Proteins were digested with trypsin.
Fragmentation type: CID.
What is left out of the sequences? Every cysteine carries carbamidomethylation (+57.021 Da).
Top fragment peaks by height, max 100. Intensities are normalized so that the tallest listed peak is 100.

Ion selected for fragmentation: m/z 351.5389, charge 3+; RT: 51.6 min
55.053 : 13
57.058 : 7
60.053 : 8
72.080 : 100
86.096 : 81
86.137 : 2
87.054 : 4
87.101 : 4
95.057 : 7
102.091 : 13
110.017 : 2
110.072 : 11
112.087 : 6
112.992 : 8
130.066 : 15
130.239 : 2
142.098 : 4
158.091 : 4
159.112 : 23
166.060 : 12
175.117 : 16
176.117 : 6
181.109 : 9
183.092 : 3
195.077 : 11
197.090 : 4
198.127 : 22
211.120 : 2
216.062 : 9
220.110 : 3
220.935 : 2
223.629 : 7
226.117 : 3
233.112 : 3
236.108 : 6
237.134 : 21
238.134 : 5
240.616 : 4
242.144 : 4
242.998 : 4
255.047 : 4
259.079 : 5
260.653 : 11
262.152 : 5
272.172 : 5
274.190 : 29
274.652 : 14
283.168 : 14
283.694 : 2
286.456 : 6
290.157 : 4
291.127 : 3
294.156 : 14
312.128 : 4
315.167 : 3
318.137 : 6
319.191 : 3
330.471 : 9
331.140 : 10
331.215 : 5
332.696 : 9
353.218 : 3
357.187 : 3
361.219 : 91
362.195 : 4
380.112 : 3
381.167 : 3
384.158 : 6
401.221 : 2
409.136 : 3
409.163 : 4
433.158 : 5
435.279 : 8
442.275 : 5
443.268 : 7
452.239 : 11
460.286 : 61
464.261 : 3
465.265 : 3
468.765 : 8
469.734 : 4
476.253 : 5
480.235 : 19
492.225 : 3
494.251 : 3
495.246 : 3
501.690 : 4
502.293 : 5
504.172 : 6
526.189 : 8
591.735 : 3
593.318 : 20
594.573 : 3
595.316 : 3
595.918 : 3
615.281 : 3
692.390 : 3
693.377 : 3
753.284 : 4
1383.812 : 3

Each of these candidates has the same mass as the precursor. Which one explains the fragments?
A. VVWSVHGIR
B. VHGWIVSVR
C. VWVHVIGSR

B, sequence VHGWIVSVR. Matching b and y ions: 1 for A, 9 for B and 2 for C.

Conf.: 99%
Peak labels: {"y1": 175.117, "y2": 274.190, "y3": 361.219, "y4": 460.286, "b2": 237.134, "b3": 294.156, "b4": 480.235, "b5": 593.318, "b6": 692.390, "y1-NH3": 158.091, "y4-H2O": 442.275, "a4": 452.239, "HGW internal": 381.167, "HGWI internal": 494.251, "immonium V": 72.080, "immonium L/I": 86.096, "immonium H": 110.072, "immonium R-NH3": 112.087}